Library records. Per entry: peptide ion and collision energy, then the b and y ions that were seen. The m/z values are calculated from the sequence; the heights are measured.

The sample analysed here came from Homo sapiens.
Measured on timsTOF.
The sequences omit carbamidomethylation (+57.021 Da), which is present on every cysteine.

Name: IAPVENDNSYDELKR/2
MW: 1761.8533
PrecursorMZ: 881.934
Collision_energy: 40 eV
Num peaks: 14
303.214 73 y2
416.298 75 y3
510.292 31 b5
545.341 93 y4
624.335 100 b6
660.367 28 y5
739.362 64 b7
823.431 86 y6
910.463 67 y7
1024.506 28 y8
1139.533 62 y9
1253.576 40 y10
1382.618 38 y11
1578.739 27 y13

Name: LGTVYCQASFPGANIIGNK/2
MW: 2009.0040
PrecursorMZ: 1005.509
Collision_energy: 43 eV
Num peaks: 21
272.160 60 b3
318.177 85 y3
371.229 53 b4
431.261 44 y4
534.292 54 b5
544.345 89 y5
658.388 78 y6
729.425 65 y7
786.447 28 y8
822.381 75 b7
883.500 94 y9
893.419 89 b8
980.451 29 b9
1030.568 54 y10
1117.600 45 y11
1127.519 45 b10
1188.637 100 y12
1224.572 43 b11
1316.696 51 y13
1476.726 65 y14
1692.841 42 b16

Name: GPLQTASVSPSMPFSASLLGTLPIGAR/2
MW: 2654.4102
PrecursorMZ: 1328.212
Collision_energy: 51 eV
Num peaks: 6
513.314 53 y5
754.409 100 b8
841.441 52 b9
938.494 67 b10
1156.567 75 b12
1400.688 36 b14

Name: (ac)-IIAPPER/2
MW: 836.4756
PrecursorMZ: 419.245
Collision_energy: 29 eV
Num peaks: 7
269.186 17 b2
304.162 40 y2
340.223 40 b3
401.214 38 y3
498.267 54 y4
569.304 78 y5
682.388 100 y6

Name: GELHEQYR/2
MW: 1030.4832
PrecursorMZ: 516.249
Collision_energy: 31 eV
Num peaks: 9
338.182 15 y2
437.214 13 b4
466.241 21 y3
566.257 30 b5
595.283 100 y4
694.315 5 b6
732.342 61 y5
845.426 20 y6
857.379 9 b7

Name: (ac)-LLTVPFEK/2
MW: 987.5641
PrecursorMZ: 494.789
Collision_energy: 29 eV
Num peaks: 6
370.234 46 b3
423.224 27 y3
520.277 100 y4
619.345 31 y5
720.393 49 y6
833.477 26 y7

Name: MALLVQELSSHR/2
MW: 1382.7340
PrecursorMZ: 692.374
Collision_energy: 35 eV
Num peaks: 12
312.178 59 y2
316.169 61 b3
399.210 34 y3
429.253 71 b4
528.321 54 b5
599.326 49 y5
656.380 29 b6
728.369 49 y6
856.427 69 y7
955.496 100 y8
1181.664 52 y10
1252.701 60 y11

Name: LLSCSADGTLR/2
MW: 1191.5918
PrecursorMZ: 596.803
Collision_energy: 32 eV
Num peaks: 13
227.175 40 b2
314.207 24 b3
389.251 36 y3
446.272 17 y4
474.238 23 b4
561.270 14 b5
561.299 33 y5
632.336 26 y6
719.368 88 y7
879.399 42 y8
905.403 31 b9
966.431 100 y9
1079.515 29 y10

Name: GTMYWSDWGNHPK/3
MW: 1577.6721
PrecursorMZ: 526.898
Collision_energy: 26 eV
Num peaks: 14
244.166 22 y2
369.688 41 y6 2+
427.201 26 y7 2+
453.180 13 b4
470.717 76 y8 2+
495.267 27 y4
552.289 64 y5
563.757 78 y9 2+
645.289 41 y10 2+
710.809 100 y11 2+
738.368 37 y6
853.395 69 y7
940.427 25 y8
1126.506 18 y9